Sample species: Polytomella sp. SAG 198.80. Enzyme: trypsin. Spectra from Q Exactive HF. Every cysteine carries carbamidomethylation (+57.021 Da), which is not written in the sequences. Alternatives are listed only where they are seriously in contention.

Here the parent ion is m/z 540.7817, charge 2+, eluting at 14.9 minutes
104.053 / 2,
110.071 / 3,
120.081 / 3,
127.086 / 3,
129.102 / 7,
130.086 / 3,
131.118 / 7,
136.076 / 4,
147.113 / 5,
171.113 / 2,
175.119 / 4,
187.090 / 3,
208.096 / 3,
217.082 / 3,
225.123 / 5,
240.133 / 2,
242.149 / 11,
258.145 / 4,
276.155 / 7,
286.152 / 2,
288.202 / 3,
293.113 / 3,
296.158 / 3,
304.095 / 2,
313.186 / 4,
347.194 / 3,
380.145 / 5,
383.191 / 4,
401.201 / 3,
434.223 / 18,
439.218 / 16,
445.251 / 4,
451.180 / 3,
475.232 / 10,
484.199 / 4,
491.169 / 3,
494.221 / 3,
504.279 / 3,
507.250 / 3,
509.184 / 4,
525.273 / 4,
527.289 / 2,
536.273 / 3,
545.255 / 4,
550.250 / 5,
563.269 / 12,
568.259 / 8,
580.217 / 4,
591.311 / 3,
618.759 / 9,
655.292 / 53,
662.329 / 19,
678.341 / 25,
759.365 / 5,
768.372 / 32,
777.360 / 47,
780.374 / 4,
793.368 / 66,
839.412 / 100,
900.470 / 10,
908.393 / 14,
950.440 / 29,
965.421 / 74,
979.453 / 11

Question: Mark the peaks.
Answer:
m/z 839.412: y7
m/z 655.292: y5
m/z 768.372: y6
m/z 950.440: y8-NH3
m/z 439.218: y3
m/z 242.149: b2
m/z 475.232: y8-H2O++
m/z 568.259: y4
m/z 129.102: y1-H2O
m/z 276.155: y2
m/z 380.145: int SEY
m/z 550.250: y4-H2O
m/z 225.123: b2-NH3
m/z 147.113: y1
m/z 313.186: b3
m/z 258.145: y2-H2O
m/z 136.076: immonium Y
m/z 509.184: int SEYE
m/z 217.082: int SE
m/z 293.113: int EY
m/z 401.201: int AISE
m/z 296.158: b3-NH3
m/z 130.086: y1-NH3

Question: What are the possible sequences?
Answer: LQAISEYEK
Assignment confidence: 99%

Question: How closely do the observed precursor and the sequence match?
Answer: The calculated m/z equals 540.7822; accordingly, the error equals -1.0 ppm.

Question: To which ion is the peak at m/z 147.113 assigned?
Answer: What appears at m/z 147.113 is y1, namely the last residue (K), charge 1+.